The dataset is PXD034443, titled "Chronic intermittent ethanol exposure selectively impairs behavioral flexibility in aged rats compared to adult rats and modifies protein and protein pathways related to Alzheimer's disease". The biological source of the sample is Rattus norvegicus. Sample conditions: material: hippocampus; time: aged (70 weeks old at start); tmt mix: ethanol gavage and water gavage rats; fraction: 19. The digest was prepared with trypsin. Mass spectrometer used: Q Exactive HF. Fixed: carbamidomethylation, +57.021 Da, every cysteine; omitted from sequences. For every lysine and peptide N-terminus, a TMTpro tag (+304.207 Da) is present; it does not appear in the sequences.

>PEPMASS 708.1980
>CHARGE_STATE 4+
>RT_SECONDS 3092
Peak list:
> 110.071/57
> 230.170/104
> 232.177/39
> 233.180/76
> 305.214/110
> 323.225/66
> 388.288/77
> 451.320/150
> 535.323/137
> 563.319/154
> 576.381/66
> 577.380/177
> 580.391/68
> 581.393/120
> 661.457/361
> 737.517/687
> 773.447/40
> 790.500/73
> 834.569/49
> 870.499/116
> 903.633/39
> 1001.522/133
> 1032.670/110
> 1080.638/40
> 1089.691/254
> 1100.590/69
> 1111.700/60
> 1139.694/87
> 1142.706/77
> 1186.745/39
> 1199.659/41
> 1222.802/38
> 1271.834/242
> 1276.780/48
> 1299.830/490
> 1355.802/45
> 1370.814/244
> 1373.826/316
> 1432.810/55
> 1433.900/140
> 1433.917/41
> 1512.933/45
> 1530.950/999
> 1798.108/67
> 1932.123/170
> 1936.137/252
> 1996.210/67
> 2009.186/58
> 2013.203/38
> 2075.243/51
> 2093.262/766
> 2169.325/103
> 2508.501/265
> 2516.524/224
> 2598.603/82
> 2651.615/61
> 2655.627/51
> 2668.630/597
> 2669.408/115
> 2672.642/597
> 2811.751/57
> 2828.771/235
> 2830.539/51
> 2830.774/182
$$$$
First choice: KPPTGPLPPNKEPLK (confidence 0.99)
Modified residues: only the fixed ones; Mass error: -0.2 ppm; Cleavages seen: 11 of 14; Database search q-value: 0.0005; Measured neutral mass: 2828.763 Da; Residues the ladder does not order: P3-T4, P9-N10, P13-L14
Marked peaks:
- y(1), 451.320
- y(3), 661.457
- y(4), 790.500
- y(5), 1222.802
- y(7), 1433.900
- y(8), 1530.950
- y(11), 1798.108
- y(13), 1996.210
- y(14), 2093.262
- b(1), 737.517
- b(2), 834.569
- b(4), 1032.670
- b(5), 1089.691
- b(6), 1186.745
- b(7), 1299.830
- b(12), 2169.325
- y(8)-H2O, 1512.933
- y(14)-H2O, 2075.243
- a(3), 903.633
- a(7), 1271.834
- internal PPTGPL, 563.319
- internal PNKE, 773.447
- internal PPNKE, 870.499
- whole tag, 305.214